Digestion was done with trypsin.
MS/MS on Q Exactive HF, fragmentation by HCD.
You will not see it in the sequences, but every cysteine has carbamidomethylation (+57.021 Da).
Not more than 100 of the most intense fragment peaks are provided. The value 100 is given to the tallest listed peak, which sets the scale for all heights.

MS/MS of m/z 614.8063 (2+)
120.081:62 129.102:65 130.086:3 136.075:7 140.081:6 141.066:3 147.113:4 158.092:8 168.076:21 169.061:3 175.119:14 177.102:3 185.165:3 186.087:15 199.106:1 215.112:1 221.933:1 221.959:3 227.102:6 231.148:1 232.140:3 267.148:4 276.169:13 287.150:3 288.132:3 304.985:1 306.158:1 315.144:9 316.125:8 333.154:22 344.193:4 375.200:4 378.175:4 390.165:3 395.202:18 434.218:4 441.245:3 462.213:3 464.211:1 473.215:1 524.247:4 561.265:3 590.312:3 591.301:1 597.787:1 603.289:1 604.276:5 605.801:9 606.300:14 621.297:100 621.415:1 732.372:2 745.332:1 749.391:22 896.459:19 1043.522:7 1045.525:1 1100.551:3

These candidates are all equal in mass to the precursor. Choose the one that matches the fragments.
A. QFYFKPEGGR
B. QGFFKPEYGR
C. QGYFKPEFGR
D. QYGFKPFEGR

QGFFKPEYGR, option B. A count of matched b and y ions gives 3 for A, 12 for B, 5 for C and 3 for D.

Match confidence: 99%
Annotated peaks: 175.119 (y1), 232.140 (y2), 395.202 (y3), 524.247 (y4), 621.297 (y5), 749.391 (y6), 375.200 (y6++), 896.459 (y7), 1043.522 (y8), 1100.551 (y9), 186.087 (b2), 333.154 (b3), 215.112 (y2-NH3), 378.175 (y3-NH3), 603.289 (y5-H2O), 604.276 (y5-NH3), 732.372 (y6-NH3), 168.076 (b2-H2O), 169.061 (b2-NH3), 315.144 (b3-H2O), 316.125 (b3-NH3), 462.213 (b4-H2O), 590.312 (b5-H2O), 158.092 (a2), 605.801 (precursor-H2O++), 606.300 (precursor-NH3++), 199.106 (internal-PE-CO), 227.102 (internal-PE), 276.169 (internal-FK), 390.165 (internal-PEY), 120.081 (Imm-F), 136.075 (Imm-Y)